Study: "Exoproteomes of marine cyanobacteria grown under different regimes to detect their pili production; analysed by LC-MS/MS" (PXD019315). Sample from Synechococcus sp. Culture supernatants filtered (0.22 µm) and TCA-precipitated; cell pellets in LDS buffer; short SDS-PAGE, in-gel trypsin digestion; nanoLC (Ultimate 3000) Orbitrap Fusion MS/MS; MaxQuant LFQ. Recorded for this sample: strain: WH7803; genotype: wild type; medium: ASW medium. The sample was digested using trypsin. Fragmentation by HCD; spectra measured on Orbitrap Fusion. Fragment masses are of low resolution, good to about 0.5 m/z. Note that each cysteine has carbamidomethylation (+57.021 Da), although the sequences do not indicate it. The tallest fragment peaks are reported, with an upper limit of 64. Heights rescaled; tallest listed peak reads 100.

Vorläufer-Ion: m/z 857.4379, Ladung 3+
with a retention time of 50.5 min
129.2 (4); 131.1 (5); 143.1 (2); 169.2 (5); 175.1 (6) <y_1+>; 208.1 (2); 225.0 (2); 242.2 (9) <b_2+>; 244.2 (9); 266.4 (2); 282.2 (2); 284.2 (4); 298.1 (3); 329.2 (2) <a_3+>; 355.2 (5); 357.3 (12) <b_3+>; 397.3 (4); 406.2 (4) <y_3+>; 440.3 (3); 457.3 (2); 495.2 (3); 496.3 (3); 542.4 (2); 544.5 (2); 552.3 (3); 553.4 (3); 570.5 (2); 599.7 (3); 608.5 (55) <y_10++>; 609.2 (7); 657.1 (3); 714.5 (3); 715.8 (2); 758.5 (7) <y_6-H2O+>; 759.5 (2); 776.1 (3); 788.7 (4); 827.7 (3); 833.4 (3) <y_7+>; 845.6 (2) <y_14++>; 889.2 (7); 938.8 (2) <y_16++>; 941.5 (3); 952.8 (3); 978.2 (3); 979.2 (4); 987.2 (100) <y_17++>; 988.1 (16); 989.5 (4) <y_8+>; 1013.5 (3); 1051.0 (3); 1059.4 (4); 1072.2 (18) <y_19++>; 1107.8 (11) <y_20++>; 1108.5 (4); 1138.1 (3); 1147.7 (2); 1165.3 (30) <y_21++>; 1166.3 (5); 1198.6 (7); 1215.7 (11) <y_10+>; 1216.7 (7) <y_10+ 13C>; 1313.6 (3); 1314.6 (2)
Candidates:
#1 LQDAGIPVSLFVDPERGQLEACR (0.99)
PTMs: only the fixed ones
Monoisotopic mass: 2569.2959 Da
Precursor error: -1.6 ppm
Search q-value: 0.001
Order taken from the database: L1-Q2, G5-I6, V8-S9, L10-D13, P14-E15, G17-E20, A21-C22